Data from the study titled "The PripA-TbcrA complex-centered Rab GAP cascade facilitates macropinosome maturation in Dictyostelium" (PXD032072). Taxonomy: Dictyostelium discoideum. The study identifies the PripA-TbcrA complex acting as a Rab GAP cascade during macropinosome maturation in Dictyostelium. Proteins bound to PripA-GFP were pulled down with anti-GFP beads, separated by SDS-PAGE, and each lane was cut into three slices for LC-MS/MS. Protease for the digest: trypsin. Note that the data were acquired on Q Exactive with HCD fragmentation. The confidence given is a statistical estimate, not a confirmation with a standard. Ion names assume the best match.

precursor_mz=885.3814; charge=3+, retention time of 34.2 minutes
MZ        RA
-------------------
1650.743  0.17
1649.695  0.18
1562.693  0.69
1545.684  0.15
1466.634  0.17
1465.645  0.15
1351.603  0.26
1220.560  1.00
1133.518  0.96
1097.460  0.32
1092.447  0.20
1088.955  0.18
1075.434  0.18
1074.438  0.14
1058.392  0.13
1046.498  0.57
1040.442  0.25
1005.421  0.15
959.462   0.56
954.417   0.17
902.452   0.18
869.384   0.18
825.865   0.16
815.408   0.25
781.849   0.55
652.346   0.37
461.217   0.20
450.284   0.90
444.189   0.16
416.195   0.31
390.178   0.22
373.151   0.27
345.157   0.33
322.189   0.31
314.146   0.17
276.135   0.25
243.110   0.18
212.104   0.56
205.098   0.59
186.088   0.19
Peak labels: 450.284 = y(3)+; 652.346 = y(5)+; 815.408 = y(6)+; 902.452 = y(7)+; 959.462 = y(8)+; 1046.498 = y(9)+; 1133.518 = y(10)+; 1220.560 = y(11)+; 1351.603 = y(12)+; 1465.645 = y(13)+; 1562.693 = y(14)+; 781.849 = y(14)++; 954.417 = y(18)++; 1040.442 = y(20)++; 1097.460 = y(21)++; 205.098 = b(2)+; 276.135 = b(3)+; 390.178 = b(4)+; 461.217 = b(5)+; 1092.447 = b(12)+; 1545.684 = y(14)-NH3+; 1088.955 = y(21)-NH3++; 373.151 = b(4)-NH3+; 444.189 = b(5)-NH3+; 1074.438 = b(12)-H2O+; 186.088 = internal AN; 212.104 = internal PN; 243.110 = internal GAN; 314.146 = internal GANA; 1075.434 = b(12)-H2O+ iso1
Peptide call: FGANANGN[Deamidated]GNSSPNMSSSGSYSDFRK
Probability correct: 90%
Also possible: none
Calculated mass: 2653.1099 Da | Error: +4.7 ppm | Share of listed intensity explained: 84% | Bonds covered: 17 of 25 | Protein: PH domain-containing protein DDB_G0275795 (DDB_G0275795, Q1ZXL0) | Species: Dictyostelium discoideum | Measured neutral mass: 2653.122 Da